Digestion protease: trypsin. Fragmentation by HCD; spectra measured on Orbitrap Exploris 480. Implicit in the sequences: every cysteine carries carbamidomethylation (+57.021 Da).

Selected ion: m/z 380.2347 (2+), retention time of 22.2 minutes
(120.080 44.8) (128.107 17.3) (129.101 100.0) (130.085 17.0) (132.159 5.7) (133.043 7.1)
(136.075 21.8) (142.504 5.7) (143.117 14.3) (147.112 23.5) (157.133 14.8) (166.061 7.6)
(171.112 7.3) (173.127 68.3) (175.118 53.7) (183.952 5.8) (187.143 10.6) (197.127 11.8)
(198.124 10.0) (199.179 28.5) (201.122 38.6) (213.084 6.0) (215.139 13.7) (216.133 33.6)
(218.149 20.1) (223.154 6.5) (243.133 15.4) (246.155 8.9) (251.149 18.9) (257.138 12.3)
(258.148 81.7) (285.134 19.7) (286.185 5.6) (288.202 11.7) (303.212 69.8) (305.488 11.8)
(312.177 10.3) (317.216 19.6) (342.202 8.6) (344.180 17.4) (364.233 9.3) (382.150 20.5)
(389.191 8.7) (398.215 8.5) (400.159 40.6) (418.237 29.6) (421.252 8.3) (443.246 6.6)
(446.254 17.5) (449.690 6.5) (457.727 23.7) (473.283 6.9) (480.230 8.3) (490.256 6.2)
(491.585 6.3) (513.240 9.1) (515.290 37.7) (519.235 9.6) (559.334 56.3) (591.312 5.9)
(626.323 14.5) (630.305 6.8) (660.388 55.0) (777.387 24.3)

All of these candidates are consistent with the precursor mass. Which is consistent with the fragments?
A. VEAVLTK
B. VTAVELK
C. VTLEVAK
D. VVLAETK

C. How many b and y ions match? 2 for A, 4 for B, 7 for C and 2 for D.

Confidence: 0.99
Assignments: 129.101 -> y1-H2O | 130.085 -> y1-NH3 | 147.112 -> y1 | 173.127 -> a2 | 201.122 -> b2 | 218.149 -> y2 | 317.216 -> y3 | 342.202 -> int. LEV | 344.180 -> int. TLE | 443.246 -> b4 | 446.254 -> y4 | 660.388 -> y6